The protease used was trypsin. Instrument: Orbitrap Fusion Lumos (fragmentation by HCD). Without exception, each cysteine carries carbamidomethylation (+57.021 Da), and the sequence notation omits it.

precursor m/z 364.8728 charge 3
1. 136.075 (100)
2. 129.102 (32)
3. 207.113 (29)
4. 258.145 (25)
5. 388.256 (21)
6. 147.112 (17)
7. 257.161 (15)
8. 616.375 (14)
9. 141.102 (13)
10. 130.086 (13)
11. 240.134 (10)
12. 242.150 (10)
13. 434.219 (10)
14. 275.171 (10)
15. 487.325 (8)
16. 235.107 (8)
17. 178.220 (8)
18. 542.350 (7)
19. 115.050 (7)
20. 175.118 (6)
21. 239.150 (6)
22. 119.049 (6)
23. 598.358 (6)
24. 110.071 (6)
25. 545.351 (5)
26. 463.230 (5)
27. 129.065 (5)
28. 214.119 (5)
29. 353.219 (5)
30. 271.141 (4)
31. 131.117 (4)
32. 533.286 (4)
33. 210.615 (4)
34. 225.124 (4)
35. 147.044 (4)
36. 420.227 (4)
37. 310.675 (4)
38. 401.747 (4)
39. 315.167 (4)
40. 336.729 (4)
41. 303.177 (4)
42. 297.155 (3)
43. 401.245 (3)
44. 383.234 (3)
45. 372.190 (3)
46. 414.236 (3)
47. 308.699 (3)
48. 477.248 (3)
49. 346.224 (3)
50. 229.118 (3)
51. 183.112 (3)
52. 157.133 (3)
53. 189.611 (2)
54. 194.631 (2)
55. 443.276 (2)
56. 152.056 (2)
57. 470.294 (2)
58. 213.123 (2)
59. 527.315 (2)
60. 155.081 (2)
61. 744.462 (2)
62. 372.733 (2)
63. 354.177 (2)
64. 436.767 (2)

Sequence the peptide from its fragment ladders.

Precursor m/z 364.8728, charge 3+, neutral mass 1091.597 Da.

Reading the y ions from the C-terminus, with water plus a proton (19.018) as the start:
y1 147.112: +128.094 = K
y2 275.171: +128.059 = Q
y3 388.256: +113.085 = L/I
y4 487.325: +99.069 = V
y5 616.375: +129.050 = E
From the final y ion to the whole peptide (MH+): 476.23 = a gap (residues unknown)

b series | from N-terminus | start H+ (1.007):
b2 235.107: +234.100 = maybe A + Y, or F + S, or H + P; order not shown
b? 477.248: +242.141 = maybe E + L/I, or K + N; order not shown

Partial sequence: (234.100 Da)(242.141 Da)EVLQK. Leu and Ile weigh the same, so both are written L.

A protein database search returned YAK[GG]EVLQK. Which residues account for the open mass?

YA accounts for the 234.100 gap (calc. 234.100).
K[GG] accounts for the 242.141 gap (calc. 242.138).
Whole peptide: calculated 1091.598 Da, measured 1091.597.

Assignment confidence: 99%
Ion assignments: 147.112 [y1] | 275.171 [y2] | 388.256 [y3] | 194.631 [y3(2+)] | 487.325 [y4] | 616.375 [y5] | 235.107 [b2] | 477.248 [b3] | 129.102 [y1-18] | 130.086 [y1-17] | 257.161 [y2-18] | 258.145 [y2-17] | 470.294 [y4-17] | 598.358 [y5-18] | 207.113 [a2] | 229.118 [int(EV)] | 242.150 [int(LQ)] | 354.177 [int(K[GG]E-18)] | 372.190 [int(K[GG]E)] | 136.075 [Imm-Y]